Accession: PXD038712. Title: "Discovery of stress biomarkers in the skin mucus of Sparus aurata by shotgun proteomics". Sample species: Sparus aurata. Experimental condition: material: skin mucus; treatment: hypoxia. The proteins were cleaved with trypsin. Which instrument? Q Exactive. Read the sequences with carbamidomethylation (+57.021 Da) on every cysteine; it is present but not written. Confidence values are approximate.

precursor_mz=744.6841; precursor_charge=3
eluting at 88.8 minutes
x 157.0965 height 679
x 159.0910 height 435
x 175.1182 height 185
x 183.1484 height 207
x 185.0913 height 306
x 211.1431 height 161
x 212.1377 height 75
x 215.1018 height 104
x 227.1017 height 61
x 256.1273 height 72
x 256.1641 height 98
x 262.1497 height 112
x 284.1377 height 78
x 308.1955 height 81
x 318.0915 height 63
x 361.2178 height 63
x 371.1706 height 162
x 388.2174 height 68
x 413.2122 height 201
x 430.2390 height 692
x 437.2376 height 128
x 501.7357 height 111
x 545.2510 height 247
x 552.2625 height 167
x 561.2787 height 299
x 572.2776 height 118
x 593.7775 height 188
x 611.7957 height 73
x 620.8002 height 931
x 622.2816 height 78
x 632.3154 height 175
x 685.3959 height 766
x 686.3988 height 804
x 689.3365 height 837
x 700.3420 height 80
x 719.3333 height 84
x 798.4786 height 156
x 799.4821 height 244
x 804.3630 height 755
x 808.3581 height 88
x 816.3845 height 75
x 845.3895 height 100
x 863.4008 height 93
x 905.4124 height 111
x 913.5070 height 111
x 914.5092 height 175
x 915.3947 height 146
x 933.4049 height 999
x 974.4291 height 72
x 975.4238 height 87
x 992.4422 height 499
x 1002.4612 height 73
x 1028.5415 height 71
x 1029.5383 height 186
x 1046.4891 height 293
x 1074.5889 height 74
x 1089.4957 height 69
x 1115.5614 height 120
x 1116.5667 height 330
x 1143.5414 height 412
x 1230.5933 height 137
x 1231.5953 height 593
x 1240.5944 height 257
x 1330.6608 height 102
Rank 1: SPWSNKYEPPIEDGAMPSAR
Assignment confidence: 99%
Competing matches: none in contention
Modifications: none
Calculated mass: 2231.0317 Da
Precursor error: -0.6 ppm
Matched intensity: 67%
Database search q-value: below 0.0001
Protein: F-actin-capping protein subunit beta (CAPZB, A0A671TJJ0)
Protein positions: 81-100
Organism: Sparus aurata
Measured neutral mass: 2231.030 Da
Residues the ladder does not order: S1-P2, S4-K6, P17-A19
Explained peaks: {"175.12": "y1", "430.24": "y4", "561.28": "y5", "632.32": "y6", "689.34": "y7", "804.36": "y8", "933.40": "y9", "1046.49": "y10", "1143.54": "y11", "572.28": "y11²⁺", "1240.59": "y12", "620.80": "y12²⁺", "185.09": "b2", "371.17": "b3", "700.34": "b6", "863.40": "b7", "992.44": "b8", "1089.50": "b9", "545.25": "b9²⁺", "593.78": "b10²⁺", "413.21": "y4-NH3", "915.39": "y9-H2O", "611.80": "y12-H2O²⁺", "845.39": "b7-H2O", "974.43": "b8-H2O", "975.42": "b8-NH3", "157.10": "a2", "183.15": "internal PI-CO", "211.14": "internal PI", "227.10": "internal EP", "256.13": "internal PSA", "284.14": "internal PW", "308.20": "internal PPI", "437.24": "internal EPPI", "552.26": "internal PPIED", "159.09": "imm(W)"}